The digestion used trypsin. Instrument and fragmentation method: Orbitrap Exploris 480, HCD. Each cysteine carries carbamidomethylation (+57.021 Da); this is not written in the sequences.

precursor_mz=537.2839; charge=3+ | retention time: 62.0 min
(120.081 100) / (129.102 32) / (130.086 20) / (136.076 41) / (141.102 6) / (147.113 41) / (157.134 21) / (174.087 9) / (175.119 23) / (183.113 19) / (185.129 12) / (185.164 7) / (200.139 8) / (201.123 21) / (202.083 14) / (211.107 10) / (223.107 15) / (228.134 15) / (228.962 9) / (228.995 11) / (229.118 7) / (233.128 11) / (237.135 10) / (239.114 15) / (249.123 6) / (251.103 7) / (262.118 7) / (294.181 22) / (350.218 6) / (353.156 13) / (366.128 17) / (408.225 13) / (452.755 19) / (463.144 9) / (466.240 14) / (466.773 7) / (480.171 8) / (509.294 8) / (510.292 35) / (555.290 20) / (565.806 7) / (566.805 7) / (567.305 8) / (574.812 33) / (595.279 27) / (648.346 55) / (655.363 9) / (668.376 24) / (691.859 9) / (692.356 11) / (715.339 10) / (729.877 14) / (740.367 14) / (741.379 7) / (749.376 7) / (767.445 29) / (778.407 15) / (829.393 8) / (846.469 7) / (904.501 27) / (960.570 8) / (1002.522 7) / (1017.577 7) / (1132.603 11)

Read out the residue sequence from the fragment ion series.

Precursor at m/z 537.2839 and 3+, hence neutral mass 1608.830 Da.

y series read C-terminus first; origin at water plus a proton (19.018):
y1 147.113: +128.095 = K
y2 294.181: +147.068 = F
y3 408.225: +114.044 = N
y4 555.290: +147.065 = F
y5 668.376: +113.086 = L/I
y6 767.445: +99.069 = V
y7 904.501: +137.056 = H
y8 1017.577: +113.076 = L/I
y9 1132.603: +115.026 = D
Remaining mass between the last y ion and MH+: 477.23 = residues not identified by this step

That gives [477.23]DLHVLFNFK; these steps do not settle the rest. L = Leu or Ile.

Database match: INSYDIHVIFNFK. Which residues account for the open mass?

477.23: INSY, 477.222 by calculation
Whole peptide: calculated 1608.830 Da, measured 1608.830.

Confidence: 99%
Marked peaks:
120.081,immonium F
129.102,y1-H2O+
130.086,y1-NH3+
136.076,immonium Y
147.113,y1+
174.087,NS-CO internal
200.139,a2+
201.123,DI-CO internal
202.083,NS internal
211.107,b2-NH3+
223.107,SY-CO internal
228.134,b2+
229.118,DI internal
237.135,HV internal
251.103,SY internal
262.118,FN internal
294.181,y2+
350.218,IHV internal
366.128,SYD internal
408.225,y3+
452.755,y7++
480.171,NSYD internal
509.294,y8++
555.290,y4+
566.805,y9++
567.305,y9++ 13C
648.346,y10++
668.376,y5+
691.859,y11++
692.356,y11++ 13C
740.367,y12-NH3++
767.445,y6+
904.501,y7+
1017.577,y8+
1132.603,y9+